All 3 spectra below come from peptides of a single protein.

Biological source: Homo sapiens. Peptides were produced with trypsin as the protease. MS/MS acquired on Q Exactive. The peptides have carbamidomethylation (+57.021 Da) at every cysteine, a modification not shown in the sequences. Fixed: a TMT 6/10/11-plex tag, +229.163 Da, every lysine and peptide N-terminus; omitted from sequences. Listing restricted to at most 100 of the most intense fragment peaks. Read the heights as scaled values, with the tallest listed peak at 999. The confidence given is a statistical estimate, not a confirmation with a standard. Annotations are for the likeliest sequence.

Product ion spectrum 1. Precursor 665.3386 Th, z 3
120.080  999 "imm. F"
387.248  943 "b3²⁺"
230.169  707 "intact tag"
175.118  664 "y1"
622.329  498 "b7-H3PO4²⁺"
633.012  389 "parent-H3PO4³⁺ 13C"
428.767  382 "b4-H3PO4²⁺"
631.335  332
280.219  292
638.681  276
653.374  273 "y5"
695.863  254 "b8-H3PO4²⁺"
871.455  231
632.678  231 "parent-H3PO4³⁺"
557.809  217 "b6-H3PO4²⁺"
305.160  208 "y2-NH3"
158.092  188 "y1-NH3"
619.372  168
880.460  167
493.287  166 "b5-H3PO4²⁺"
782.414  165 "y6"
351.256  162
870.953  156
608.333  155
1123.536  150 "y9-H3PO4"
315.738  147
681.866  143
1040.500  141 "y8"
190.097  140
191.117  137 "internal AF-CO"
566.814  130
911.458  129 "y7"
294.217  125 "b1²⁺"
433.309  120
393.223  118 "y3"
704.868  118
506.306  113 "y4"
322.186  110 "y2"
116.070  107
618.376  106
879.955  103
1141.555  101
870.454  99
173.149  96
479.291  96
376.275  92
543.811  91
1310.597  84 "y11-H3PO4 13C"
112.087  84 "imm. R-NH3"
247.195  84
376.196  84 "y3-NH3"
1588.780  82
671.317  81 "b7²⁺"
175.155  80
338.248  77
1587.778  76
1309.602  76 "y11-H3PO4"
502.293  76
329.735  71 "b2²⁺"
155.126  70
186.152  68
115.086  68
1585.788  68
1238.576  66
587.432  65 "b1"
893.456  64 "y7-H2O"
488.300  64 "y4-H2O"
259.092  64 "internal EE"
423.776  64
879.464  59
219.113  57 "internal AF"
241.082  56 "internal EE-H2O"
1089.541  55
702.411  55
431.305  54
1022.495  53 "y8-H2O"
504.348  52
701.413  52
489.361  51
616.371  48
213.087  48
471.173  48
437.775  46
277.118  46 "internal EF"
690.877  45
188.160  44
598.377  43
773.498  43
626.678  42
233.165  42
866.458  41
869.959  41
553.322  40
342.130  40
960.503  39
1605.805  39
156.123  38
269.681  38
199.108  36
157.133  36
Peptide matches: {"KADT(ph)EEEFLAFR": "99%"}

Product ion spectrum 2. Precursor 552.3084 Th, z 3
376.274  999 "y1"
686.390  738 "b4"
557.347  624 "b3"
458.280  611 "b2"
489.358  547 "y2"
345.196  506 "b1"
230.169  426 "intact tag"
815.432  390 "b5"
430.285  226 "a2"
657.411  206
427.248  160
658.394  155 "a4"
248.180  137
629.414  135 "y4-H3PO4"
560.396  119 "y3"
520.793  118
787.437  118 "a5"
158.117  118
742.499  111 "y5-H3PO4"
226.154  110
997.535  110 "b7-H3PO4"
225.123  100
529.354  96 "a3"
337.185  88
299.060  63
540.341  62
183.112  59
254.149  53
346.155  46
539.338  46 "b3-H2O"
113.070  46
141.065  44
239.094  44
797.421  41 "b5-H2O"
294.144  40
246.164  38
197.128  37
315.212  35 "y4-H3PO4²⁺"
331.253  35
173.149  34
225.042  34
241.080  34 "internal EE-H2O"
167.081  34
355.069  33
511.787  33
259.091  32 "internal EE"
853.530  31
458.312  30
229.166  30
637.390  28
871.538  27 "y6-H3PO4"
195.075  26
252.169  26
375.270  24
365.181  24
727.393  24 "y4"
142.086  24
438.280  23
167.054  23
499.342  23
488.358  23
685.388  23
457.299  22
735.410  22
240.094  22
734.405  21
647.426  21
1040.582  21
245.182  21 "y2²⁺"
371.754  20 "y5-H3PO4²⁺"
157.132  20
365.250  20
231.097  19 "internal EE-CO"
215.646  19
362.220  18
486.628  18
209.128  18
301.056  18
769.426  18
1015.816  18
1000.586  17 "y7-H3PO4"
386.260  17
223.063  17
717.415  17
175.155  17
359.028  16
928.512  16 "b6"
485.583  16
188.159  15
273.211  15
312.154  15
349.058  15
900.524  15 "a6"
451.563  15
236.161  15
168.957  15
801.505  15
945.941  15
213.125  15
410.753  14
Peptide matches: {"DIVEELS(ph)ALK": "99%"}

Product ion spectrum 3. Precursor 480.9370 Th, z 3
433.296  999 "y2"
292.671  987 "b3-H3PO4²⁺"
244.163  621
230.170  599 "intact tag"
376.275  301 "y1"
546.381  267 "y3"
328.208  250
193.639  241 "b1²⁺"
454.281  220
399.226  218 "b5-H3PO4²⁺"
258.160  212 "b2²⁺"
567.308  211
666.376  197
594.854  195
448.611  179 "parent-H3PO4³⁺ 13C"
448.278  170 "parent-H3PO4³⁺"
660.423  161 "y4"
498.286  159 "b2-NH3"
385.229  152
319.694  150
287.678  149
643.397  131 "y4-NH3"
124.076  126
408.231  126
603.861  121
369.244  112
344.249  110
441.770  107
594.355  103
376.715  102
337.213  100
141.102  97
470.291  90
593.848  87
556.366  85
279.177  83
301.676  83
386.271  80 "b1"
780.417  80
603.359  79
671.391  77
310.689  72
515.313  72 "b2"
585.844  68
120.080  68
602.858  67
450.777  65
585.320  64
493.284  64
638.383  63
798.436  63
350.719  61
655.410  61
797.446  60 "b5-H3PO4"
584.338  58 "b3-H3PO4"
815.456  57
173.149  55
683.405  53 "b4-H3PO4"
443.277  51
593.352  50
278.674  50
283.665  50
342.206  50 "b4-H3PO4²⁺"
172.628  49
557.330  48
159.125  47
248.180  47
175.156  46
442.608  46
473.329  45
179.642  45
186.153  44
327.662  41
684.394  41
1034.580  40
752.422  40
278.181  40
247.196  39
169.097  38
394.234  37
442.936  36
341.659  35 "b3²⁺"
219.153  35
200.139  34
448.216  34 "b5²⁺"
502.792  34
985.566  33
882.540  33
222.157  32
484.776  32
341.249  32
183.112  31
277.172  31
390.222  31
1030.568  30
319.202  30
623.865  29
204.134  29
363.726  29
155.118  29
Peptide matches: {"RES(ph)VNLGK": "99%"}

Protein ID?
Proliferation marker protein Ki-67 (MKI67, P46013).